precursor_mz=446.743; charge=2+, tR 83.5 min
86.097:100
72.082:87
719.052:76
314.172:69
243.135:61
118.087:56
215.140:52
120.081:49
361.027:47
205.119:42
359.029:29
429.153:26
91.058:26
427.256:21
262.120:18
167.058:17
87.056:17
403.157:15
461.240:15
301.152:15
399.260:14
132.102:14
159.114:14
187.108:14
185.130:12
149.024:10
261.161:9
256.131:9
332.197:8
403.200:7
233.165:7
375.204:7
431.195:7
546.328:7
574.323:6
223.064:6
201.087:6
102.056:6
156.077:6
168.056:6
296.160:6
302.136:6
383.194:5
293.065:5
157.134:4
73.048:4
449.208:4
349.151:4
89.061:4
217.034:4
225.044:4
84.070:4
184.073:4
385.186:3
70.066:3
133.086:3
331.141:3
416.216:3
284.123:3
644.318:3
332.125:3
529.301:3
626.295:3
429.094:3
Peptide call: LEALFNSV - confident
Monoisotopic mass: 891.4702 Da
Bond coverage: 6 of 7
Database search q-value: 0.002
Protein match: WW domain-containing transcription regulator protein 1 (WWTR1, Q9GZV5)
Neutral mass: 891.471 Da
Order taken from the database: L1-E2
Assigned peaks:
72.082,imm. V
86.097,imm. L/I
87.056,imm. N
102.056,imm. E
118.087,y1+
120.081,imm. F
157.134,internal AL-CO
185.130,internal AL
187.108,y2-H2O+
201.087,internal EA
205.119,y2+
215.140,a2+
233.165,internal LF-CO
243.135,b2+
261.161,internal LF
262.120,internal FN
296.160,b3-H2O+
301.152,y3-H2O+
302.136,y3-NH3+
314.172,b3+
331.141,internal FNS-H2O
332.197,internal ALF
349.151,internal FNS
375.204,internal LFN
399.260,a4+
427.256,b4+
449.208,y4-NH3+
461.240,internal EALF
546.328,a5+
574.323,b5+

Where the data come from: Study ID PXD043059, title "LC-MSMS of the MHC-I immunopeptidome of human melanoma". This one is from Homo sapiens. The sample: extract: MHC class I immunoprecipitated peptides. Sample preparation did not include digestion with a protease. For these measurements the instrument was orbitrap.